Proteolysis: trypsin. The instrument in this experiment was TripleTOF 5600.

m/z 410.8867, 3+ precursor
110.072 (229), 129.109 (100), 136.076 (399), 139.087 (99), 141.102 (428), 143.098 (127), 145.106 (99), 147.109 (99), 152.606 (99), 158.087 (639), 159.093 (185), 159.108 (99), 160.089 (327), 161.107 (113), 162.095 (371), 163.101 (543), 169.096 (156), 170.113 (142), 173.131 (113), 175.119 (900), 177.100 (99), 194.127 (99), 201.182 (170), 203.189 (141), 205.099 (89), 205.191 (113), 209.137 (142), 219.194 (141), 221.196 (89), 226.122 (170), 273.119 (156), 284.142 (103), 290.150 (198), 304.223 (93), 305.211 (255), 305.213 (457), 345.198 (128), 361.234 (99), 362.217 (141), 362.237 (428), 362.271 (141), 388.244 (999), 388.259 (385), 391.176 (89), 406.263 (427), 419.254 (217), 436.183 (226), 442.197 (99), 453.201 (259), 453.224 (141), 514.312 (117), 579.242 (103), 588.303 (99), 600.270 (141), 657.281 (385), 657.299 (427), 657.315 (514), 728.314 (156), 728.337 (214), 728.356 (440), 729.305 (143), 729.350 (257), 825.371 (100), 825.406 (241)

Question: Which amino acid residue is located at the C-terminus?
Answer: Arginine, R.

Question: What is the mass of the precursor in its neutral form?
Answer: In daltons, 1229.638, from (m/z − 1.00728) × 3.

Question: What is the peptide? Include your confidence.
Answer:
#1 [iTRAQ8plex]-TPAGFYDR (confidence 0.90)

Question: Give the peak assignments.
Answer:
imm Y: 136.08
y1: 175.12
y2-NH3: 273.12
y2: 290.15
cleaved tag: 305.21
b1: 406.26
y3-NH3: 436.18
y3: 453.20
y4: 600.27
y5: 657.30
y6: 728.34